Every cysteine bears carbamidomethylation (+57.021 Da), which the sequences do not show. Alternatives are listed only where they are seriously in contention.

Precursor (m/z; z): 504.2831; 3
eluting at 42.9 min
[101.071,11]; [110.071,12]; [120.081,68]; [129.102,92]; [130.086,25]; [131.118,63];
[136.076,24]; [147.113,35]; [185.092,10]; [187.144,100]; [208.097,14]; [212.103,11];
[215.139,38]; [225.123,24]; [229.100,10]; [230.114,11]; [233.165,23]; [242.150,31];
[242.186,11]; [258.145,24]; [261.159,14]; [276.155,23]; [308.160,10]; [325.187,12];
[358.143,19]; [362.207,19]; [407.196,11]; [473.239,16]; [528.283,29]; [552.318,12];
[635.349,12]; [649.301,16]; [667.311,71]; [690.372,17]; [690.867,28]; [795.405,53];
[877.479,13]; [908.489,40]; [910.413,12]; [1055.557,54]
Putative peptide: LQTIFLKYPMEK 99%
Modified residues: none
Explained intensity: 87%
Cleavages seen: 8 of 11
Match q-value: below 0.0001
Observed mass: 1509.827 Da
Order not fixed by the main ion series: L1-Q2, T3-I4, Y8-P9
Ion assignments: 101.071 (imm Q) | 120.081 (imm F) | 129.102 (y1-H2O) | 130.086 (y1-NH3) | 136.076 (imm Y) | 147.113 (y1) | 187.144 (internal TI-CO) | 212.103 (internal QT-H2O) | 215.139 (internal TI) | 225.123 (b2-NH3) | 229.100 (internal PM) | 230.114 (internal QT) | 233.165 (internal IF-CO) | 242.150 (b2) | 242.186 (internal LK) | 258.145 (y2-H2O) | 261.159 (internal IF) | 276.155 (y2) | 325.187 (b3-H2O) | 358.143 (internal PME) | 362.207 (internal TIF) | 407.196 (y3) | 528.283 (y8^2) | 552.318 (internal FLKY) | 635.349 (y10^2) | 649.301 (y5-H2O) | 667.311 (y5) | 690.372 (y11-H2O^2) | 690.867 (y11-NH3^2) | 795.405 (y6) | 908.489 (y7) | 1055.557 (y8)

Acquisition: The origin of the sample is Homo sapiens. Conditions of this sample: material: right atrium biopsy; clinical group: mitral valve regurgitation; fraction: 6. Digestion of the proteins employed trypsin. Spectra from Q Exactive, fragmentation method HCD.